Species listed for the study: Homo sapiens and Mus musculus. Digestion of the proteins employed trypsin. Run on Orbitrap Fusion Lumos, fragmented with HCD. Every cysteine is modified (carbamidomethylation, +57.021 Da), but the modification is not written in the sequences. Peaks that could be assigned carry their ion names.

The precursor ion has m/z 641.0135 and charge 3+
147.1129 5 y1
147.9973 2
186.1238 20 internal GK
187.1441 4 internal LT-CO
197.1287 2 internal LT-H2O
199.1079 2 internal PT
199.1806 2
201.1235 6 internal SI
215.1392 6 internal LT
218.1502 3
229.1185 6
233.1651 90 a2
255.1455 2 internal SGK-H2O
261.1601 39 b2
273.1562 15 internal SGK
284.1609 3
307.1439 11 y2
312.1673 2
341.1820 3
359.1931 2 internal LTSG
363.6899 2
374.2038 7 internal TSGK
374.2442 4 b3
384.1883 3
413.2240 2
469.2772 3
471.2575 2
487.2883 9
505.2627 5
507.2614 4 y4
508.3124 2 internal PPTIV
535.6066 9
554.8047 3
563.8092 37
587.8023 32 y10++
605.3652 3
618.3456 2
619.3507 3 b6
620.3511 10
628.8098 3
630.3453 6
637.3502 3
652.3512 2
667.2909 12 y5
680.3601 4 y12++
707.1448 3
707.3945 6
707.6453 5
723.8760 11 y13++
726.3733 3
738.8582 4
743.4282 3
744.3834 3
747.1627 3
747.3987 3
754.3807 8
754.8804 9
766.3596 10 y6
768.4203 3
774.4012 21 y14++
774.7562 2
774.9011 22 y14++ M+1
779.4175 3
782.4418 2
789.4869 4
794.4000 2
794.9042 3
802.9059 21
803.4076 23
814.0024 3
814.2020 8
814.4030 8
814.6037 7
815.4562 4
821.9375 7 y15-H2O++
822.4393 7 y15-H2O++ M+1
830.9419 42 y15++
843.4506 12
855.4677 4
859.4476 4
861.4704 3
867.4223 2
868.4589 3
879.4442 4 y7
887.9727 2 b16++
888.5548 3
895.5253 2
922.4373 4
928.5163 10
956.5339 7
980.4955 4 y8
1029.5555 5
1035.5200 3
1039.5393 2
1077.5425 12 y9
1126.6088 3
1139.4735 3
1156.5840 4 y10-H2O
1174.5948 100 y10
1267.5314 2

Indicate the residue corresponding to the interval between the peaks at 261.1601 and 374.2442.
The difference is 113.0841, which corresponds to leucine or isoleucine (L/I), residue mass 113.0841.

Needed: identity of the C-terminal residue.
K, lysine.

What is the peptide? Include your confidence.
FILTSGKPPTIVCSICK (high)

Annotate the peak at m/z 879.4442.
The ion at m/z 879.4442 is y7, corresponding to the last 7 residues (IVCSICK), charge 1+.